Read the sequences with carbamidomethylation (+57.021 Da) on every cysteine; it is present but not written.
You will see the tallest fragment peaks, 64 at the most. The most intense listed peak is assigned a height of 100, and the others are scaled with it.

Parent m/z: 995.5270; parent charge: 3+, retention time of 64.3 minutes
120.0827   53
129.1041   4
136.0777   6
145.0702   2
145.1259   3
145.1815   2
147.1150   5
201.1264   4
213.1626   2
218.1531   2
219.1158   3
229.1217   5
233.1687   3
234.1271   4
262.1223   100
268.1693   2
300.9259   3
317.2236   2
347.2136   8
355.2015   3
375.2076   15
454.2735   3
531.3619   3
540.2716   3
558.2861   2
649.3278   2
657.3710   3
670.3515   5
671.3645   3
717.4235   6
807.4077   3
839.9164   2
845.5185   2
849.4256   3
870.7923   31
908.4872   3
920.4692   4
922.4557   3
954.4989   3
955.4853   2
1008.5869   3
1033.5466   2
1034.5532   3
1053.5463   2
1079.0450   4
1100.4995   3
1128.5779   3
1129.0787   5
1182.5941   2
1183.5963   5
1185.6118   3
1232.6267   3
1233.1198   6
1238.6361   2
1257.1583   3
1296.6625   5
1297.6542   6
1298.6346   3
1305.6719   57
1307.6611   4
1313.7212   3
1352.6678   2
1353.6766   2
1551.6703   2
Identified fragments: [(147.1150, "y1 +K"), (317.2236, "y3 +AV"), (531.3619, "y5 +TL"), (717.4235, "y7 +GE"), (845.5185, "y8 +K"), (1008.5869, "y9 +Y"), (1313.7212, "y12 +FSA"), (657.3710, "y12²⁺"), (1079.0450, "y19²⁺"), (1128.5779, "y20²⁺ +V"), (1257.1583, "y23²⁺ +GSL"), (1305.6719, "y24²⁺ +P"), (870.7923, "y24³⁺"), (908.4872, "y25³⁺ +I"), (262.1223, "b2 +(+43.01)-AF"), (375.2076, "b3 +I"), (129.1041, "y1-H2O"), (1296.6625, "y24-H2O²⁺"), (234.1271, "a2"), (347.2136, "a3"), (201.1264, "internal SL"), (213.1626, "internal LV"), (229.1217, "internal VE"), (268.1693, "internal IPG"), (355.2015, "internal IPGS"), (454.2735, "internal PGSLV"), (120.0827, "imm. F"), (136.0777, "imm. Y"), (1129.0787, "y20²⁺ isotope")]
Sequence: (+43.01)-AFIPGSLVTDHFVEDFSAYKGETLAVK [speculative, 30%]
Precursor neutral mass: 2983.559 Da

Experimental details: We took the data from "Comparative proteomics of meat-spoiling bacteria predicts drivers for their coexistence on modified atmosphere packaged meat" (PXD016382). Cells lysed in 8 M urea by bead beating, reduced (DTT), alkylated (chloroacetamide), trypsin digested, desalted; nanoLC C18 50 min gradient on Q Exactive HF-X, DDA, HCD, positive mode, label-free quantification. Peptides were produced with trypsin as the protease. Note that the data were acquired on Q Exactive HF-X with HCD fragmentation.